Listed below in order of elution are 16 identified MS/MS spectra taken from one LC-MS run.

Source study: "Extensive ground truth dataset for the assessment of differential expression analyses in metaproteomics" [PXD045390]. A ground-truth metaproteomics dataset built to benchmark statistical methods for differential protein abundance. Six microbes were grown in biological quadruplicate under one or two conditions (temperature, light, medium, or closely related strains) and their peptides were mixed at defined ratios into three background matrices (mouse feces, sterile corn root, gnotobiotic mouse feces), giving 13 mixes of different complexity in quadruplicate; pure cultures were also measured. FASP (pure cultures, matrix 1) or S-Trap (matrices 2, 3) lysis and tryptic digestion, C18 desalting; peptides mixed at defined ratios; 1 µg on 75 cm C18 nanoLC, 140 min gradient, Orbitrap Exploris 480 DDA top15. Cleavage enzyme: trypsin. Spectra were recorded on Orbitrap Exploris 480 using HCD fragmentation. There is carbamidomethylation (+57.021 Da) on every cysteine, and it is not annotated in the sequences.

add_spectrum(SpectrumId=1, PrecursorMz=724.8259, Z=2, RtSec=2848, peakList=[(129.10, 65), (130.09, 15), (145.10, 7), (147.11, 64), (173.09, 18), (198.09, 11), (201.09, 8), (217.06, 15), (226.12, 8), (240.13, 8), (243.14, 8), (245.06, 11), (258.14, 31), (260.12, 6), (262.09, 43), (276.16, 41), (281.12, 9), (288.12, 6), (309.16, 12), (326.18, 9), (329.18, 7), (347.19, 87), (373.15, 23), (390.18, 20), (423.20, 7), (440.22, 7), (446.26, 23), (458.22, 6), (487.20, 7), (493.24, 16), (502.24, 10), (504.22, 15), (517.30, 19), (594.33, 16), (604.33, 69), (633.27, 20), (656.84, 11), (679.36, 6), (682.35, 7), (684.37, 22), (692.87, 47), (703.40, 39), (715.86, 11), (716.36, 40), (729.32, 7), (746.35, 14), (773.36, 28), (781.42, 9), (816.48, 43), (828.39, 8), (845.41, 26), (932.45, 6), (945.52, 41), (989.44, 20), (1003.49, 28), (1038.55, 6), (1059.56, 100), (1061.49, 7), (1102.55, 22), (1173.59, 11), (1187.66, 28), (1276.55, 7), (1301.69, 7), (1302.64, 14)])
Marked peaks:
y1-H2O+	129.10
y1-NH3+	130.09
a2+	145.10
y1+	147.11
b2+	173.09
b3+	260.12
y7+	773.36
y9+	989.44
y12+	1276.55
Ranking: {"TASEASEPDADDIK": "fairly high, 90%"}
Likely interfering peptide: M(+15.99)NKNELVSAVAEK, charge 2, m/z 724.87; its peaks: b2+ 262.09, y2+ 276.16, y3+ 347.19, b3+ 390.18, y4+ 446.26, b4+ 504.22, y5+ 517.30, y6+ 604.33, b5+ 633.27, y7+ 703.40, b6+ 746.35, y8+ 816.48, b7+ 845.41, b8+ 932.45, y9+ 945.52, b9+ 1003.49, y10+ 1059.56, b10+ 1102.55, b11+ 1173.59, y11+ 1187.66, b12+ 1302.64

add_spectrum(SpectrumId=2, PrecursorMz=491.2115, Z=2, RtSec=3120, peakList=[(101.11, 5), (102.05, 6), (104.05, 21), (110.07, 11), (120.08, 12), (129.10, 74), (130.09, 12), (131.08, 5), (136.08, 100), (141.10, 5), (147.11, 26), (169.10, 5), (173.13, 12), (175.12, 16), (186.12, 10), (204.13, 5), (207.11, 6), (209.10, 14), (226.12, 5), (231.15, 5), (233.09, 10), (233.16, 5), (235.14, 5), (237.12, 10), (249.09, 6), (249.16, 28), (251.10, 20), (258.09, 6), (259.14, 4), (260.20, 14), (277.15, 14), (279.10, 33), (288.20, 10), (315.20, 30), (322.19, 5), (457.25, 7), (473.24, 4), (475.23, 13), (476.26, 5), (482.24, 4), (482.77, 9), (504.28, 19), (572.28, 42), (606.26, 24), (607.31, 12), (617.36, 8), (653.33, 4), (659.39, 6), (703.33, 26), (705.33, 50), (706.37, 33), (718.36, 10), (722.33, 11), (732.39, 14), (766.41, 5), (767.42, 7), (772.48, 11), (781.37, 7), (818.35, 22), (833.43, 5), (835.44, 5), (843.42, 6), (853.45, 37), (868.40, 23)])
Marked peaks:
Imm-K	101.11
Imm-M	104.05
y1-H2O+	129.10
y1-NH3+	130.09
Imm-Y	136.08
y1+	147.11
a2+	251.10
b2+	279.10
y3+	315.20
y4+	475.23
y5+	572.28
y6+	703.33
y7+	818.35
Ranking: {"YDMPCPAK": "high, 99%"}

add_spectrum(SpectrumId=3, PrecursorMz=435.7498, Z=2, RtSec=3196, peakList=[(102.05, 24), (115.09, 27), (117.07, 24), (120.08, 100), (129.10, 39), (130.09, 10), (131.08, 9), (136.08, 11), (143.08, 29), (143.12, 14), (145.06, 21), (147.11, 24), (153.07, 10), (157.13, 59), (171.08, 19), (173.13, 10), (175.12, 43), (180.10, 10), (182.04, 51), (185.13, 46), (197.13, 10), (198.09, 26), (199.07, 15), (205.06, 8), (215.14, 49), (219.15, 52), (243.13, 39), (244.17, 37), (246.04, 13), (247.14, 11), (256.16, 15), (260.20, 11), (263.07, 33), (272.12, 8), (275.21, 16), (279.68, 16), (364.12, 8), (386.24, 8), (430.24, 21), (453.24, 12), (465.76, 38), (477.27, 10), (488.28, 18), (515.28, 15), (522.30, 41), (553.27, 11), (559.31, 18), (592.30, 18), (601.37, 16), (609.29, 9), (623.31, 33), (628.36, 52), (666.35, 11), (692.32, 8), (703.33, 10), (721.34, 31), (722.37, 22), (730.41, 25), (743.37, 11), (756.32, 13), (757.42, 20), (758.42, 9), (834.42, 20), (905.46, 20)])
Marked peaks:
Imm-E	102.05
y1-H2O+	129.10
y1-NH3+	130.09
y1+	147.11
a2+	215.14
b2+	243.13
y2+	244.17
y4+	386.24
y5+	515.28
y6+	628.36
Ranking: {"LEIEAAPK": "fairly high, 95%"}

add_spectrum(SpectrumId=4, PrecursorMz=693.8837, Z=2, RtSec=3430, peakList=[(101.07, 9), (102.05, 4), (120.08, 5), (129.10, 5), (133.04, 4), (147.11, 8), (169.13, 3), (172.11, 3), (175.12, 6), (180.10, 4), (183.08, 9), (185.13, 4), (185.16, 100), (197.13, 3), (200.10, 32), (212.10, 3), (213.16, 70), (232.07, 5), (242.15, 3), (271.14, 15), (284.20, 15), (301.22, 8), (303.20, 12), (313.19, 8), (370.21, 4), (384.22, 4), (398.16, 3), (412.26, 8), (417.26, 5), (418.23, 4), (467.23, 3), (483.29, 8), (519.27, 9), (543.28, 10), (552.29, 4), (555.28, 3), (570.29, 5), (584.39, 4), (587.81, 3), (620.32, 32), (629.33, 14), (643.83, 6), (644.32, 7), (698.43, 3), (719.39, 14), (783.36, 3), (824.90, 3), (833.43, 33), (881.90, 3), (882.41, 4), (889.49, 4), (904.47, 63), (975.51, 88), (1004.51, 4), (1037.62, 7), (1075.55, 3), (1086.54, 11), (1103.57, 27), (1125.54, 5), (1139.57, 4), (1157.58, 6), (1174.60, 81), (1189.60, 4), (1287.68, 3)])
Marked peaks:
Imm-Q	101.07
y1-H2O+	129.10
y1+	147.11
AQ-CO internal	172.11
IA internal	185.13
a2+	185.16
AQ internal	200.10
b2+	213.16
AQA internal	271.14
b3+	284.20
y3+	303.20
IAQ internal	313.19
b4+	412.26
y4+	418.23
b5+	483.29
y5+	519.27
y11-H2O++	543.28
y11++	552.29
y12++	587.81
y6+	620.32
y7+	719.39
y8+	833.43
y9+	904.47
y10+	975.51
y11-NH3+	1086.54
y11+	1103.57
y12-NH3+	1157.58
y12+	1174.60
y13+	1287.68
Ranking: {"VIAQAANVTTDGVK": "high, 99%"}

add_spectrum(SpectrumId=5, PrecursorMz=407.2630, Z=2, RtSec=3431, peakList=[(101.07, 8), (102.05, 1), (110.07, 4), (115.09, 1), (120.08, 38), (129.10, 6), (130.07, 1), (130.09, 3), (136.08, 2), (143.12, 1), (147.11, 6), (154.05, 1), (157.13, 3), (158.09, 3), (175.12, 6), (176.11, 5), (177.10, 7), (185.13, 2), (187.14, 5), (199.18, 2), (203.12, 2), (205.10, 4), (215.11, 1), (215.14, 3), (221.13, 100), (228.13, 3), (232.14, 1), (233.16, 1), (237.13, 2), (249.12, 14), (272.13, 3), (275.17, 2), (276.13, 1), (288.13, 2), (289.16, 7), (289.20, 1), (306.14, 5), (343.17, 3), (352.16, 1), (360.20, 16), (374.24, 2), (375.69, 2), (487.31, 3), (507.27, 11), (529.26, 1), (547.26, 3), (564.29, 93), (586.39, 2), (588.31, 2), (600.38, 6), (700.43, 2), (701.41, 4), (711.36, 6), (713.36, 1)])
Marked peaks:
y1-H2O+	129.10
y1-NH3+	130.09
y1+	147.11
b2+	228.13
y3+	275.17
y4+	374.24
y6+	586.39
y7+	700.43
Ranking: {"INVIVAGK": "fairly high, 90%"}

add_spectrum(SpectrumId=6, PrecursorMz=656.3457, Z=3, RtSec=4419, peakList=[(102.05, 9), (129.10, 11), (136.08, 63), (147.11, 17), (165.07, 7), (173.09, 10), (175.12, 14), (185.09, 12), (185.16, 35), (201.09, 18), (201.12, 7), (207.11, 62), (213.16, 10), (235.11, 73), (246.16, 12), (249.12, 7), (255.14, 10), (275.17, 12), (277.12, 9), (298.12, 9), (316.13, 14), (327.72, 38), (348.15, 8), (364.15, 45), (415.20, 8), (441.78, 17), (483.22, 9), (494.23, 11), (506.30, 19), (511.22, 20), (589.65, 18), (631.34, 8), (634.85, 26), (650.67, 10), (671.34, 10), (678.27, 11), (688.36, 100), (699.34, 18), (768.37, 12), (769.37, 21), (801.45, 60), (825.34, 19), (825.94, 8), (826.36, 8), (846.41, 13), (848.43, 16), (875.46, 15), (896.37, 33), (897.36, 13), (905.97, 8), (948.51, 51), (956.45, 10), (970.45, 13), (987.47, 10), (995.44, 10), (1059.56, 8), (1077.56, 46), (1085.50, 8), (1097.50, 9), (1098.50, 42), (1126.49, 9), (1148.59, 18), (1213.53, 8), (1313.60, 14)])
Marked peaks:
Imm-E	102.05
a2+	173.09
y1+	175.12
b2+	201.09
y2-NH3+	255.14
y5++	327.72
y7++	441.78
y8++	506.30
y14+++	589.65
y10++	634.85
precursor-NH3+++	650.67
b6+	699.34
y13-NH3++	825.94
b14++	848.43
y14-NH3++	875.46
b8+	956.45
b9+	1085.50
b11+	1313.60
Ranking: {"AEVQRDQEELDRLLPR": "high, 99%"}

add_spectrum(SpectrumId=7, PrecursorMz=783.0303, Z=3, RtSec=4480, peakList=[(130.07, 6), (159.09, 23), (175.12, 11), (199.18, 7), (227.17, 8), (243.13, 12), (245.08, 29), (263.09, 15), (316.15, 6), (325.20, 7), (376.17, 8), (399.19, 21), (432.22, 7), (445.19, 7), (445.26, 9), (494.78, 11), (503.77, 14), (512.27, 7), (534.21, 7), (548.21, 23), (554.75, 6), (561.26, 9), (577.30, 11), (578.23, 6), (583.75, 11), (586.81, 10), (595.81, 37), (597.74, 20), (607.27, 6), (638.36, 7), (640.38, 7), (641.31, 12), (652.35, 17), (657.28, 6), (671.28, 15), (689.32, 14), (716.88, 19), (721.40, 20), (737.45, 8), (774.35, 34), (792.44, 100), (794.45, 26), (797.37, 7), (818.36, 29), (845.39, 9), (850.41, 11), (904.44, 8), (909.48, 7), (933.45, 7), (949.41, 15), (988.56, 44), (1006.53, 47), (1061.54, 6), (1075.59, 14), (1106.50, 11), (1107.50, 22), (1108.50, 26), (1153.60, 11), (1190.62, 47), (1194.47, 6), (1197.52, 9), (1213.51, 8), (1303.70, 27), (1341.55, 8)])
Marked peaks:
y1+	175.12
y10++	503.77
b10++	548.21
y11++	577.30
b11++	597.74
y6+	640.38
b12++	671.28
y8+	794.45
y9+	909.48
y10+	1006.53
y11+	1153.60
b11+	1194.47
b12+	1341.55
Ranking: {"CGSCDAHLGHVFPDGPPPTGLR": "fairly high, 90%"}
Likely interfering peptide: APRPAEVAPVSDLED, charge 2, m/z 783.39; its peaks: y2+ 263.09, b3+ 325.20, y3+ 376.17, y5+ 578.23, b7+ 721.40, y7+ 774.35, b8+ 792.44, y8+ 845.39, b10+ 988.56, b11+ 1075.59, b12+ 1190.62, b13+ 1303.70

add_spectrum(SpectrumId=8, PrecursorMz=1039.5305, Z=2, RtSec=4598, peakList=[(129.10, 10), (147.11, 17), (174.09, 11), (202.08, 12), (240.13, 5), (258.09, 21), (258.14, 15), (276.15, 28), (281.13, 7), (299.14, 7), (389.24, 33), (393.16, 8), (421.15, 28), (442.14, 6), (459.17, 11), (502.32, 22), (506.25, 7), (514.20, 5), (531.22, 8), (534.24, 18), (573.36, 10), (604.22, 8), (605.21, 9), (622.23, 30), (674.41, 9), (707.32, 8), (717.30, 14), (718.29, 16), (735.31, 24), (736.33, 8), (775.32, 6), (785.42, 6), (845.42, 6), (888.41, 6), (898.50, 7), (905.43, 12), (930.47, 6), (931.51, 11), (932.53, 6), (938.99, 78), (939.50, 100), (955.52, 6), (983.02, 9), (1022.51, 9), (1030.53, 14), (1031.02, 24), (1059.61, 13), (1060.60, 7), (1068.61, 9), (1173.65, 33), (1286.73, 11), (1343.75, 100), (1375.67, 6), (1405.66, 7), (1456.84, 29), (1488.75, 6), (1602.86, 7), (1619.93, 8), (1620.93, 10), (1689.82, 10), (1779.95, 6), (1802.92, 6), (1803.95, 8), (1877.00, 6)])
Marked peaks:
y1-H2O+	129.10
y1+	147.11
a2+	174.09
b2+	202.08
PC internal	258.09
y2-H2O+	258.14
y2+	276.15
b3-H2O+	281.13
b3+	299.14
y3+	389.24
PCY internal	421.15
b4-NH3+	442.14
b4+	459.17
y4+	502.32
PCYI internal	534.24
y5+	573.36
b5-H2O+	604.22
b5-NH3+	605.21
b5+	622.23
y6+	674.41
a6+	707.32
b6-H2O+	717.30
b6-NH3+	718.29
b6+	735.31
b7-NH3+	775.32
b15++	845.42
b8-NH3+	888.41
b8+	905.43
y16-NH3++	930.47
y8+	931.51
y16++	938.99
y16++ M+1	939.50
precursor-H2O++	1030.53
precursor-NH3++	1031.02
y9+	1059.61
y10+	1173.65
y11+	1286.73
y12+	1343.75
y13+	1456.84
y14-NH3+	1602.86
y14+	1619.93
y14+ M+1	1620.93
b15+	1689.82
y15+	1779.95
b16+	1802.92
y16+	1877.00
Ranking: {"NSPCYIGLNKEQTALLEK": "high, 99%"}

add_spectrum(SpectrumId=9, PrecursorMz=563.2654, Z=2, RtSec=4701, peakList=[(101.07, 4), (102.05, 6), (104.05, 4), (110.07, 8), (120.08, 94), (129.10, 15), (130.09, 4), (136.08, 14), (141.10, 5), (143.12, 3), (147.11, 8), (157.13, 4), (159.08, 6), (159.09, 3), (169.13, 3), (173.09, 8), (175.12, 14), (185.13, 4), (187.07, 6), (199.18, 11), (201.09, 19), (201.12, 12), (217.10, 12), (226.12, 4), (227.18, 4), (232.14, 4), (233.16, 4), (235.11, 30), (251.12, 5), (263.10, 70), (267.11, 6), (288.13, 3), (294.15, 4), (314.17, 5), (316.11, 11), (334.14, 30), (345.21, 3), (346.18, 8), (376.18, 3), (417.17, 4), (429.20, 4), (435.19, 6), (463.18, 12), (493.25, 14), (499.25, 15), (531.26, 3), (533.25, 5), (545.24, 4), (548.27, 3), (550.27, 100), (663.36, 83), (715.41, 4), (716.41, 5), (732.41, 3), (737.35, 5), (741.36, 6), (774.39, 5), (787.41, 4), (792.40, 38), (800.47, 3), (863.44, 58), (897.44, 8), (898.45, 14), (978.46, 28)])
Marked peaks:
Imm-E	102.05
Imm-F	120.08
DA-CO internal	159.08
AE-CO internal	173.09
y1+	175.12
DA internal	187.07
AE internal	201.09
y2+	232.14
a2+	235.11
b2+	263.10
AEL internal	314.17
DAE internal	316.11
b3+	334.14
y3+	346.18
b4+	463.18
y4+	493.25
y5-NH3+	533.25
y5+	550.27
y6+	663.36
y7-H2O+	774.39
y7+	792.40
y8+	863.44
y9+	978.46
Ranking: {"FDAELGFNGR": "fairly high, 90%"}

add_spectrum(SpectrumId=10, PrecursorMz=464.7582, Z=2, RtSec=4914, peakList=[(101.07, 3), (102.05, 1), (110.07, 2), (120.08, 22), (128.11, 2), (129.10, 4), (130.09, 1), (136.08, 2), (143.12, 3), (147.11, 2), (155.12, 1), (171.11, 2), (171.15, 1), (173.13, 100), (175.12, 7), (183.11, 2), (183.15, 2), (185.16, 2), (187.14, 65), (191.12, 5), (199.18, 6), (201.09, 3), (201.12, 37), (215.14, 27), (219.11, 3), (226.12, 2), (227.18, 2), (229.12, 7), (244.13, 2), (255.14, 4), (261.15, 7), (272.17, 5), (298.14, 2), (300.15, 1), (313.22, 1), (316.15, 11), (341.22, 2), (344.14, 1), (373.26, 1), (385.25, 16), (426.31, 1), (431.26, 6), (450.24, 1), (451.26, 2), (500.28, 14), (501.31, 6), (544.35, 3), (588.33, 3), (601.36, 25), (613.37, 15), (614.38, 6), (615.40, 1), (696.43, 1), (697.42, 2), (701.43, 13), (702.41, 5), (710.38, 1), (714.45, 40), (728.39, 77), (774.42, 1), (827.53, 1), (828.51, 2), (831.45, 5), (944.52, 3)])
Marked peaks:
a2+	173.13
y1+	175.12
b2-H2O+	183.11
b2+	201.12
ID internal	229.12
y2-NH3+	255.14
y2+	272.17
b3-H2O+	298.14
b3+	316.15
DLD internal	344.14
y3+	385.25
y4+	500.28
y5+	613.37
y6-H2O+	710.38
y6+	728.39
Ranking: {"SIDLDLPR": "high, 99%"}
Likely interfering peptide: TLIGLGLNK, charge 2, m/z 464.79; its peaks: y1+ 147.11, b2+ 215.14, y2+ 261.15, y4+ 431.26, y5+ 544.35, y6+ 601.36, y7+ 714.45, y8+ 827.53

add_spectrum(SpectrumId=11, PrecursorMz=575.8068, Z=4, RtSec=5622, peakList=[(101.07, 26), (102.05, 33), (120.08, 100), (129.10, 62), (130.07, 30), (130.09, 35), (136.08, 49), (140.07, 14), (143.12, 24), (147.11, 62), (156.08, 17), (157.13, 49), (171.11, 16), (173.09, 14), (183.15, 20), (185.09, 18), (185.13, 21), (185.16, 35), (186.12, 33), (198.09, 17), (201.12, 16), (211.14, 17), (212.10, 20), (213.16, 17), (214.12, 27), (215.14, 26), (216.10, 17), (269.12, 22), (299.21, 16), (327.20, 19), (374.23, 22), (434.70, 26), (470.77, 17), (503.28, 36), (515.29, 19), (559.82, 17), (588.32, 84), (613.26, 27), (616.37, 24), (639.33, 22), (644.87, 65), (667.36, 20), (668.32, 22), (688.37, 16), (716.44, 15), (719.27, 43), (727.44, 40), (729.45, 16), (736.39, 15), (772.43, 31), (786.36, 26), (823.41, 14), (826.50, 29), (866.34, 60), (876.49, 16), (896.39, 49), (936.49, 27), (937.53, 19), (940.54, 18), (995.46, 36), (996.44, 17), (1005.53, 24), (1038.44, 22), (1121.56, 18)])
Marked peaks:
a1+	101.07
Imm-E	102.05
y1-H2O+	129.10
y1-NH3+	130.09
Imm-Y	136.08
y1+	147.11
b2-H2O+	212.10
y6++	374.23
y8++	503.28
y9++	559.82
y10++	588.32
b5-NH3+	613.26
b11-H2O++	639.33
y11++	644.87
y7+	876.49
b7-NH3+	896.39
b8-NH3+	995.46
y8+	1005.53
Ranking: {"QTDERPWVLGLEEARPLYK": "fairly high, 90%"}

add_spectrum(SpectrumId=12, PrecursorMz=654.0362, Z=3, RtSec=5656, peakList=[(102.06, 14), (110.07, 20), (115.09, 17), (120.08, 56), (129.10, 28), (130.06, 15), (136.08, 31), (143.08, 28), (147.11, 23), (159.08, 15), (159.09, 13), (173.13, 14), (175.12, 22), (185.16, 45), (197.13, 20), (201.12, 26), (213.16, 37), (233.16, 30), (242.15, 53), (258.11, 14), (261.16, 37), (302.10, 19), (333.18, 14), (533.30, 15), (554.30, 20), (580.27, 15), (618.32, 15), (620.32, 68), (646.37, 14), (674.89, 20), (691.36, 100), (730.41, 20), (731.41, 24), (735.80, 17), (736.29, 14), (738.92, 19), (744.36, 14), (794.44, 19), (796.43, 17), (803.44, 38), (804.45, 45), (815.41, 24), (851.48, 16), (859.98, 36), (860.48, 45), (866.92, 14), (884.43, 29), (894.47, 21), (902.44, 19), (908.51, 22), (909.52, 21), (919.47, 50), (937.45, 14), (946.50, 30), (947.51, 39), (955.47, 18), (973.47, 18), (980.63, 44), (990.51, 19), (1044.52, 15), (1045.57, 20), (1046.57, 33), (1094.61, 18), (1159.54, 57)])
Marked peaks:
Imm-E	102.06
Imm-H	110.07
a2+	115.09
b2+	143.08
y1+	175.12
b3+	242.15
y12++	646.37
y13++	674.89
y14-NH3++	730.41
y14++	738.92
y15-H2O++	794.44
y15++	803.44
y16-NH3++	851.48
y16++	859.98
y16++ M+1	860.48
y17++	909.52
y9+	980.63
Ranking: {"AAVLEQGSSHPLALAILNR": "fairly high, 90%"}
Likely interfering peptide: ASTLHSFASAADLASSLADK, charge 3, m/z 655.00; its peaks: y1+ 147.11, b2+ 159.08, y3+ 333.18, y6+ 620.32, y7+ 691.36, b7+ 744.36, y8+ 804.45, b8+ 815.41, b9+ 902.44, y9+ 919.47, b10+ 973.47, y10+ 990.51, b11+ 1044.52, b12+ 1159.54

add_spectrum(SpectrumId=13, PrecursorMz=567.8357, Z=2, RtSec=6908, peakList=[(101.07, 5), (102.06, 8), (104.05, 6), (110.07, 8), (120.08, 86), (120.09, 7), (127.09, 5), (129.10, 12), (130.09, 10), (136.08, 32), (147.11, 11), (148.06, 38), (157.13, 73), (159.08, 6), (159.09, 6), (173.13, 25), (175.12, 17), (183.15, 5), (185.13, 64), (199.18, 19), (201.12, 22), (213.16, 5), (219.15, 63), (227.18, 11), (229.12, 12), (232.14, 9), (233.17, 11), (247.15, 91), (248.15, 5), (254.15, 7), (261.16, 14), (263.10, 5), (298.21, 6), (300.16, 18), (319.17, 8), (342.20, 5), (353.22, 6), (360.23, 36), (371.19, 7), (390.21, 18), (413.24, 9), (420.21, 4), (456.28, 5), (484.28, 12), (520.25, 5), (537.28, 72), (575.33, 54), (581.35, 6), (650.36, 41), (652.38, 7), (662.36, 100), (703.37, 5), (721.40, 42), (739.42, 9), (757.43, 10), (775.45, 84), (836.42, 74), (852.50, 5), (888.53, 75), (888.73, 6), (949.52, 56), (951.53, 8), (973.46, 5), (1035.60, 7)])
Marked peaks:
Imm-F	120.08
IS-CO internal	173.13
y1+	175.12
LI-CO internal	199.18
IS internal	201.12
a2+	219.15
LI internal	227.18
y2+	232.14
FL-CO internal	233.17
b2+	247.15
FL internal	261.16
b3+	360.23
y5+	575.33
y6+	662.36
y7-H2O+	757.43
y7+	775.45
y8+	888.53
y9+	1035.60
Ranking: {"VFLISPFVGR": "high, 99%"}
Likely interfering peptide: ALLDAIFASGR, charge 2, m/z 567.32; its peaks: b2+ 185.13, b3+ 298.21, y3+ 319.17, y4+ 390.21, b4+ 413.24, b5+ 484.28, y5+ 537.28, y6+ 650.36, y7+ 721.40, y8+ 836.42, y9+ 949.52

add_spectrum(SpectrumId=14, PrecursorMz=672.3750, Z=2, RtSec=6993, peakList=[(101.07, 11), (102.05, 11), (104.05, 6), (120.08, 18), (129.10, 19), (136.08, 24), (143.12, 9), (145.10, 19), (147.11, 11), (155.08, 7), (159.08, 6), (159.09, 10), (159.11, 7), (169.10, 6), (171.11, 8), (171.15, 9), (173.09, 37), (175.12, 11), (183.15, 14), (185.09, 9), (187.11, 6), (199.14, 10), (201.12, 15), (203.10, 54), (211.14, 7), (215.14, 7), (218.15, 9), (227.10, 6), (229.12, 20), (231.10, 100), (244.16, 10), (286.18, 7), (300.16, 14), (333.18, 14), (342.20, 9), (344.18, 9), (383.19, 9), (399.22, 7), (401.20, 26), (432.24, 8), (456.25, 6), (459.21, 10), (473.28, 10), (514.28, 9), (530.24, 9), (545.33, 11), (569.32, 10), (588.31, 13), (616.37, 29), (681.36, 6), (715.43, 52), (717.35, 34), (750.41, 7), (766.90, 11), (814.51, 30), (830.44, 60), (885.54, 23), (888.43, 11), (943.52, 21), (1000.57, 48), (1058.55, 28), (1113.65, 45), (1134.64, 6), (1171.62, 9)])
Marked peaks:
Imm-E	102.05
y1-H2O+	129.10
AV-CO internal	143.12
y1+	147.11
AV internal	171.11
VV-CO internal	171.15
VV internal	199.14
y2-NH3+	201.12
a2+	203.10
y2+	218.15
LD internal	229.12
b2+	231.10
LDA internal	300.16
y3+	333.18
b3+	344.18
LDAV internal	399.22
y4+	432.24
b4+	459.21
b5+	530.24
y5+	545.33
y6+	616.37
y7+	715.43
y8+	814.51
y9+	885.54
y10+	1000.57
y11+	1113.65
Ranking: {"TELDAVVALVDAK": "high, 99%"}
Likely interfering peptide: TALDILEDAGLGR, charge 2, m/z 672.36; its peaks: b2+ 173.09, y1+ 175.12, b3+ 286.18, b4+ 401.20, y5+ 473.28, b5+ 514.28, y6+ 588.31, y7+ 717.35, y8+ 830.44, y9+ 943.52, y10+ 1058.55, y11+ 1171.62

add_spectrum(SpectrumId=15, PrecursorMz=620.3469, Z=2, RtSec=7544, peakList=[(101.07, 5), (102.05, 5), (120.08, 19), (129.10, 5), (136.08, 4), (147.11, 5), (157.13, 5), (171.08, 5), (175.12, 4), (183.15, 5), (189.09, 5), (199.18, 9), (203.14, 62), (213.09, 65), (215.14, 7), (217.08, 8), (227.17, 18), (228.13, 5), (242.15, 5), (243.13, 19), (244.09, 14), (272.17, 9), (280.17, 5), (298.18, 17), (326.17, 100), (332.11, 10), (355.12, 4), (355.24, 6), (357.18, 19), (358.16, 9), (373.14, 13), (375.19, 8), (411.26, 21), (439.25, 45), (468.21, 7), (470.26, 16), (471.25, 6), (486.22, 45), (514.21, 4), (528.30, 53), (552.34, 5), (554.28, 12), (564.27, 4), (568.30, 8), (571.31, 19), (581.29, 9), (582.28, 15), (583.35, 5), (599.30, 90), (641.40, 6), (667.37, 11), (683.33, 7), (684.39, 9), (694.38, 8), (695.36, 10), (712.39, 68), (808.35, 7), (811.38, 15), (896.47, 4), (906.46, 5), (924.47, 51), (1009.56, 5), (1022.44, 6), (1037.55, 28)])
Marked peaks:
Imm-Q	101.07
Imm-E	102.05
II-CO internal	199.18
y2+	203.14
PD internal	213.09
a2+	215.14
II internal	227.17
QI internal	242.15
b2+	243.13
DQ internal	244.09
IPD internal	326.17
EDQ-H2O internal	355.12
QII internal	355.24
DQI internal	357.18
b3+	358.16
EDQ internal	373.14
IIPD internal	439.25
b4-H2O+	468.21
DQII internal	470.26
b4+	486.22
y5+	528.30
a5+	571.31
b5-H2O+	581.29
b5-NH3+	582.28
b5+	599.30
a6+	684.39
b6-H2O+	694.38
b6-NH3+	695.36
b6+	712.39
a8+	896.47
b8-H2O+	906.46
b8+	924.47
a9+	1009.56
b9+	1037.55
Ranking: {"LEDQIIPDIIA": "high, 99%"}

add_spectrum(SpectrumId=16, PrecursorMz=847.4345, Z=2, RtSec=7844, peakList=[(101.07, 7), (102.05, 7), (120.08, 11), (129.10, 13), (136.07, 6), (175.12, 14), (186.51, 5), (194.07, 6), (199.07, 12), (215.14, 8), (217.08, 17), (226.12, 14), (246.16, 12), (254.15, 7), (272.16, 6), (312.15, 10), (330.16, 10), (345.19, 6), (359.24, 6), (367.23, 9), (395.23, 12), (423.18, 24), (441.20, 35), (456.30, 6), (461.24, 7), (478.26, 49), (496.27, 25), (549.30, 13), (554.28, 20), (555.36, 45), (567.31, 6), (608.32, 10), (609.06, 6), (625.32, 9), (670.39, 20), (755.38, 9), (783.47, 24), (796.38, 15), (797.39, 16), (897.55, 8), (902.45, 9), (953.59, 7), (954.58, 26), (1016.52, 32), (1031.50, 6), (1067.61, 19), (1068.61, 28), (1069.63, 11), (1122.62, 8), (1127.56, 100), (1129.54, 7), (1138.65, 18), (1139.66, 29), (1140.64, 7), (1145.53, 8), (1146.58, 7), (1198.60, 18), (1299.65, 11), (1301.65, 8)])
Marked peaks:
Imm-Q	101.07
Imm-F	120.08
y1+	175.12
a3+	254.15
GLT internal	272.16
a4+	367.23
b4+	395.23
y4+	461.24
b5-H2O+	478.26
b5+	496.27
b6-H2O+	549.30
b6+	567.31
y5+	608.32
y6+	755.38
y7+	902.45
y9+	1127.56
y10+	1198.60
y11+	1299.65
Ranking: {"(-17.03)-QLGLTAPQFFFASQR": "high, 99%"}